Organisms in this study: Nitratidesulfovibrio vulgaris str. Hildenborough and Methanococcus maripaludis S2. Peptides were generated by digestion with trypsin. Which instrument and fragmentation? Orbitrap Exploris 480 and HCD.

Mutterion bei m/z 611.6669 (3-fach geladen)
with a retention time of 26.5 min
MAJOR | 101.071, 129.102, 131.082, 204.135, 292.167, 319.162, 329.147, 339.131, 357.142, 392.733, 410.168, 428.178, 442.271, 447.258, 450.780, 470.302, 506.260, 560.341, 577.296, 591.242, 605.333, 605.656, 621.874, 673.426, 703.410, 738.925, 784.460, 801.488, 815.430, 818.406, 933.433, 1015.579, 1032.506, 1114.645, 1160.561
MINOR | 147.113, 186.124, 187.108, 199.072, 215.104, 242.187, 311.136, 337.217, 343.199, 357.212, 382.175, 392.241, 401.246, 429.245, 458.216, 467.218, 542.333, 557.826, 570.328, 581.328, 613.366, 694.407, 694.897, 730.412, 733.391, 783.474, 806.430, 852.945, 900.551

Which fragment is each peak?
101.071 [immonium Q], 129.102 [y1-H2O], 147.113 [y1], 186.124 [y2-H2O], 187.108 [y2-NH3], 199.072 [b2], 204.135 [y2], 215.104 [internal VD], 242.187 [internal LK], 292.167 [internal YK], 319.162 [y3], 329.147 [a4], 337.217 [y6 2+], 339.131 [b4-H2O], 343.199 [internal KVD], 357.142 [b4], 357.212 [internal LKD], 392.241 [y7-H2O 2+], 392.733 [y7-NH3 2+], 401.246 [y7 2+], 410.168 [b5-H2O], 428.178 [b5], 429.245 [y4-H2O], 442.271 [y8-NH3 2+], 447.258 [y4], 450.780 [y8 2+], 458.216 [b9-H2O 2+], 467.218 [b9 2+], 470.302 [internal LLKD], 506.260 [internal YKVD], 542.333 [y5-H2O], 557.826 [y10 2+], 560.341 [y5], 591.242 [b6], 605.656 [precursor-H2O 3+], 613.366 [y11-NH3 2+], 621.874 [y11 2+], 673.426 [y6], 694.407 [y12-H2O 2+], 694.897 [y12-NH3 2+], 703.410 [y12 2+], 730.412 [y13-NH3 2+], 738.925 [y13 2+], 783.474 [y7-H2O], 784.460 [y7-NH3], 801.488 [y7], 806.430 [b15-H2O 2+], 815.430 [b15 2+], 818.406 [b8], 900.551 [y8], 933.433 [b9], 1015.579 [y9], 1032.506 [b10], 1114.645 [y10], 1160.561 [b11]

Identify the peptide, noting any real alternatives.
(pyro)-QSGTAYKVDVQLLKDGK - very strong, 99%